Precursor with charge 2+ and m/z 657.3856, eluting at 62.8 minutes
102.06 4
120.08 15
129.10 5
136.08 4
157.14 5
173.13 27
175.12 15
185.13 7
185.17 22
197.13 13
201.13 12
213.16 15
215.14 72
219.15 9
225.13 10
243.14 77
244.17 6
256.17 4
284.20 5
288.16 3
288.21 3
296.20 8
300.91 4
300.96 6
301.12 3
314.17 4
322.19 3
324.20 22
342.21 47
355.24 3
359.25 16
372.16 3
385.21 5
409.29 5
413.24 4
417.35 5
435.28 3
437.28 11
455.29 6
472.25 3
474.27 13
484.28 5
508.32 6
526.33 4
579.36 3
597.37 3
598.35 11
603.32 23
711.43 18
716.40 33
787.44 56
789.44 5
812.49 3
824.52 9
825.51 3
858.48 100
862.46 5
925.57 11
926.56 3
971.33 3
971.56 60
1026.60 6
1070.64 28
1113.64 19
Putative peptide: SLSTTIIYIFR 99%
Error: +13.4 ppm
Intensity explained: 17%
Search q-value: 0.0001
Order not fixed by the main ion series: S1-L2
Fragment matches: y(1) at 175.12 | y(2) at 322.19 | y(3) at 435.28 | y(4) at 598.35 | y(5) at 711.43 | y(6) at 824.52 | y(7) at 925.57 | y(8) at 1026.60 | y(9) at 1113.64 | b(2) at 201.13 | b(3) at 288.16 | b(5)-H2O at 472.25 | a(2) at 173.13 | immonium F at 120.08 | immonium Y at 136.08
Probable second peptide in the scan: EIVIAALEDALR (2+), giving b(2) at 243.14 | y(2) at 288.21 | b(3) at 342.21 | y(3) at 359.25 | b(4) at 455.29 | y(4) at 474.27 | b(5) at 526.33 | b(6) at 597.37 | y(5) at 603.32 | y(6) at 716.40 | y(7) at 787.44 | y(8) at 858.48 | y(9) at 971.56 | y(10) at 1070.64

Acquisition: Sample details: material: bacterial cells; medium: meat simulation medium; time: exponential growth phase. Protein digestion was performed with trypsin. The instrument in this experiment was Q Exactive HF-X; ions were fragmented by HCD.